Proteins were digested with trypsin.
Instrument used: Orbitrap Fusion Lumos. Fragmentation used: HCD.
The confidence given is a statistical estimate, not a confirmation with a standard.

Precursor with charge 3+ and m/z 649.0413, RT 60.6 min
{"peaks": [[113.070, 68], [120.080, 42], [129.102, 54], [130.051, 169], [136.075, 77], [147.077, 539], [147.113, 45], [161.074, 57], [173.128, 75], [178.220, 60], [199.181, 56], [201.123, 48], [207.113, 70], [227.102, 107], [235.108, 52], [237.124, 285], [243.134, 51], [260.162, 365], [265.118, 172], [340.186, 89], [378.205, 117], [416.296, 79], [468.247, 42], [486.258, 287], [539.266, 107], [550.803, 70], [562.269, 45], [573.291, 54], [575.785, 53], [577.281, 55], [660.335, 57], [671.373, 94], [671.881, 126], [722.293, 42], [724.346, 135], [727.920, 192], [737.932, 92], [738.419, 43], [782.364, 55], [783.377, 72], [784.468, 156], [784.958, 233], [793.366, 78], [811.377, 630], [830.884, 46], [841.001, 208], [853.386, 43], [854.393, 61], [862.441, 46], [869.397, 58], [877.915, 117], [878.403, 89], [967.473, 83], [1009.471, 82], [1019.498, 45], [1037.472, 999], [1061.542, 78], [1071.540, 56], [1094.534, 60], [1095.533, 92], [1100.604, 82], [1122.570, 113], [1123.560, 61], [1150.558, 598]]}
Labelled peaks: 129.10 y1-H2O | 136.08 imm. Y | 147.11 y1 | 237.12 a2 | 265.12 b2 | 378.21 b3 | 416.30 y3 | 550.80 y9++ | 671.37 y11++ | 727.92 y12++ | 784.47 y13++ | 841.00 y14++ | 1100.60 y9
Sequence: TYLLLIQPHHTPDLRK (confidence 0.90)
PTMs: none | Precursor mass error: +3.9 ppm | Explained intensity: 19% | Bonds covered: 7 of 15 | Order not shown by the fragments: T1-Y2, I6-Q7, P8-D13, L14-R15